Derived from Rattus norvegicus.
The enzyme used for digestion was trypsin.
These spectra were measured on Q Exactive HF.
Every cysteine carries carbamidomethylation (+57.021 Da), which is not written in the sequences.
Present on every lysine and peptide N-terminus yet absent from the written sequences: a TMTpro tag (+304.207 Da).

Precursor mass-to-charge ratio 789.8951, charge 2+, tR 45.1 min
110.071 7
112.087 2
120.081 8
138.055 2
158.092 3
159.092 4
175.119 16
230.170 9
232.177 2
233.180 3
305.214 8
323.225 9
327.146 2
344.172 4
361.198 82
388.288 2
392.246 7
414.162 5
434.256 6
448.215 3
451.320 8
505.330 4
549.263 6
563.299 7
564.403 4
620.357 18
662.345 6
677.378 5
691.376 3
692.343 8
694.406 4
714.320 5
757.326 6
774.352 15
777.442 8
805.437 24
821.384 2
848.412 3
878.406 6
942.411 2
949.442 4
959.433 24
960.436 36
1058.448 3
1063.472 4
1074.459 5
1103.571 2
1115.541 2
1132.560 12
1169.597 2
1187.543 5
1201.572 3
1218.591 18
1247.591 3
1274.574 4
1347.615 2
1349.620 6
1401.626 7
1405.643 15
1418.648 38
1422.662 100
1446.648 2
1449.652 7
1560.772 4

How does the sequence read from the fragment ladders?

Precursor: m/z 789.8951; charge: 2+; neutral mass: 1577.776 Da.

Here is the y series, read from the C-terminus and starting from water plus a proton (19.018):
y1 175.119: +156.101 = R
y2 361.198: +186.079 = W
y 774.352: +413.154 = an open gap
y 959.433: +185.081 = a gap (could be A + N, or G + Q, in either order)
y 1074.459: +115.026 = a gap consistent with D
y 1187.543: +113.084 = L/I
Last y ion to whole peptide (MH+): 391.24 = S with the terminal +304.21

Here is the b series, read from the N-terminus and starting from a proton (1.007):
b1 392.246: +391.239 = S with the terminal +304.21
b2 505.330: +113.084 = L/I
b3 620.357: +115.027 = a gap consistent with D
b4 677.378: +57.021 = G
b5 805.437: +128.059 = Q
b 1103.571: +298.134 = an open gap
b 1218.591: +115.020 = D
Beyond the last b ion, up to the whole peptide (MH+, less water): 342.18 = a gap (could be R + W, in either order)

What the steps support is SL(115.027 Da)GQ(298.134 Da)DWR; they leave the rest open. L is written for L/I.

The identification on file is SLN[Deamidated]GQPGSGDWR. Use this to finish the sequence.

The gap of 115.027 is N[Deamidated], calculated 115.027.
The gap of 298.134 is PGSG, calculated 298.128.
Calculated mass 1577.776 Da; observed 1577.776 Da.

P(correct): 0.99
Peak annotations:
361.20,y2
805.44,b5
959.43,y9
620.36,b3
1218.59,b10
175.12,y1
774.35,y7
305.21,intact tag
777.44,a5
392.25,b1
757.33,y7-NH3
1074.46,y10
1187.54,y11
414.16,int(PGSGD)
677.38,b4
159.09,immonium W
344.17,y2-NH3
505.33,b2
1201.57,b10-NH3
158.09,y1-NH3
942.41,y9-NH3
1103.57,b9
112.09,immonium R-NH3